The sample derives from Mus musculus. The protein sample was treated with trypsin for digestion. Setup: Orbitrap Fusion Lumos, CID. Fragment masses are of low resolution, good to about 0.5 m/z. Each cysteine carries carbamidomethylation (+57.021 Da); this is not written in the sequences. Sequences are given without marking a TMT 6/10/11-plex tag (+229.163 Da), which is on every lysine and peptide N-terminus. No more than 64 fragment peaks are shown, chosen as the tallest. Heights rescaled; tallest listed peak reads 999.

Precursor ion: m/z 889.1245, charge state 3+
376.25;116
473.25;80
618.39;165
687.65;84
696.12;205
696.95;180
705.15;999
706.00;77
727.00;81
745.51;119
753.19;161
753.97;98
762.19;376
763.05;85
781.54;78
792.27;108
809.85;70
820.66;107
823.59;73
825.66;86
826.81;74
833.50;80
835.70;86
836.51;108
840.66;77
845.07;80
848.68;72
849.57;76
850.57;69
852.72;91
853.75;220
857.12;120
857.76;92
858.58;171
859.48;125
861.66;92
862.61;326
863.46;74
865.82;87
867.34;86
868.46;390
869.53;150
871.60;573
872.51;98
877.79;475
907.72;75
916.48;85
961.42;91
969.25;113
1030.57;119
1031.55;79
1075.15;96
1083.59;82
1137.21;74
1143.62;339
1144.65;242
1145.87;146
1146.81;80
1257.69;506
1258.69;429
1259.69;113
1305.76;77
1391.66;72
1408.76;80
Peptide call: SLEWIGDINPNNGGTSYNQK
ID confidence: 99%
Competing matches: none found
Modifications: only the fixed ones; Chemical formula: C111[13C]8H183N29[15N]2O38; Theoretical neutral mass: 2664.3549 Da; Precursor error: -1.2 ppm; Matched intensity: 48%; Backbone bonds with an ion: 11 of 19; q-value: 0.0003; Observed mass: 2664.352 Da
Fragment matches:
m/z 705.15: y11²⁺
m/z 1257.69: b9
m/z 1258.69: b9 M+1
m/z 868.46: y5
m/z 762.19: y12²⁺
m/z 1143.62: b8
m/z 1144.65: b8 M+1
m/z 858.58: b5
m/z 618.39: y3
m/z 869.53: y5 M+1
m/z 1030.57: b7
m/z 745.51: b4
m/z 376.25: y1
m/z 792.27: b12²⁺
m/z 820.66: b13²⁺
m/z 961.42: y16²⁺
m/z 1083.59: y8
m/z 1408.76: y11
m/z 1031.55: b7 M+1
m/z 781.54: y4
m/z 1391.66: y11-NH3